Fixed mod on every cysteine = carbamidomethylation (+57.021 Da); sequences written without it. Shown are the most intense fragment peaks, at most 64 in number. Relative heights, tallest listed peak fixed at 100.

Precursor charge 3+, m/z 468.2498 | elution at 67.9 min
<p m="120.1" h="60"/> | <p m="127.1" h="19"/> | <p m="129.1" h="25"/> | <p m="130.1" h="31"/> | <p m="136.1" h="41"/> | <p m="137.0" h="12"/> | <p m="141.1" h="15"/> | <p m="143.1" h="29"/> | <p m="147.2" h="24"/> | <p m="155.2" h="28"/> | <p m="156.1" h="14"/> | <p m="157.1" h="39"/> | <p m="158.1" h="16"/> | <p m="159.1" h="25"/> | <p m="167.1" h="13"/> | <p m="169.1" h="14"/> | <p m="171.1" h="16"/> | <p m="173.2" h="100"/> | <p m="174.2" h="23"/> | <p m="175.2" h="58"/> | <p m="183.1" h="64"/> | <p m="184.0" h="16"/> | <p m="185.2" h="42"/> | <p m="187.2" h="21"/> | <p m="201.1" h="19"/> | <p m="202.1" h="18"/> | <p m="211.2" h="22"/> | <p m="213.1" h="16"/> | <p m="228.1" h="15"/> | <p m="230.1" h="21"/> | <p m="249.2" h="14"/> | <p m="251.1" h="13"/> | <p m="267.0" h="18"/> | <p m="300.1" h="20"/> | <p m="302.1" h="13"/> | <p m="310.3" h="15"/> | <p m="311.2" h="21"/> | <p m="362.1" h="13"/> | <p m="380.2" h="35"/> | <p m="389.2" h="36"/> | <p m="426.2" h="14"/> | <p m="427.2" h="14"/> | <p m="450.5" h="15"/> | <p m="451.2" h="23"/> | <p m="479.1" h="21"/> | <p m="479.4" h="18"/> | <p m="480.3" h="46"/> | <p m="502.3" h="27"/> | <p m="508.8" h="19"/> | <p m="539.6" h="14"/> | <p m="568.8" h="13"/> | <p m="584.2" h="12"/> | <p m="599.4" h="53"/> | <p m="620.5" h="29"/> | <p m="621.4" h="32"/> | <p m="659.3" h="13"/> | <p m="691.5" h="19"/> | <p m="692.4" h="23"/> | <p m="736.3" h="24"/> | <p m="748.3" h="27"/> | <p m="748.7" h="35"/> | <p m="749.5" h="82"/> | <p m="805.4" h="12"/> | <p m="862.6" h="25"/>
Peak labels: immonium F = 120.1, y1-H2O = 157.1, y1 = 175.2, b2-NH3 = 213.1, b2 = 230.1, y3 = 450.5, y5 = 620.5, y6 = 691.5, y7 = 748.7
Interpretation: NDGTGPLGAGIFKR
Estimated confidence: 99%
Mods: none
Chemical formula: C61H99N19O19
Bonds covered: 6 of 13
From protein: Uncharacterized protein (AB1Y20_011128, A0AB34IKY5)
Location: 167-180
Organism: Prymnesium parvum
Stretches of unproven order: N1-D2, G3-L7, G10-I11, F12-K13

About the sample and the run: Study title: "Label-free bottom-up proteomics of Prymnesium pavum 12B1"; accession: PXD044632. Species sampled: Prymnesium parvum. Experimental condition: strain: 12B1; material: lyophilized cell pellet; extract: tryptic peptides (urea/SDS lysate). Proteolysis: trypsin. Spectra were acquired by HCD fragmentation; the instrument was Orbitrap Fusion. Expect fragment mass errors of up to 0.5 m/z.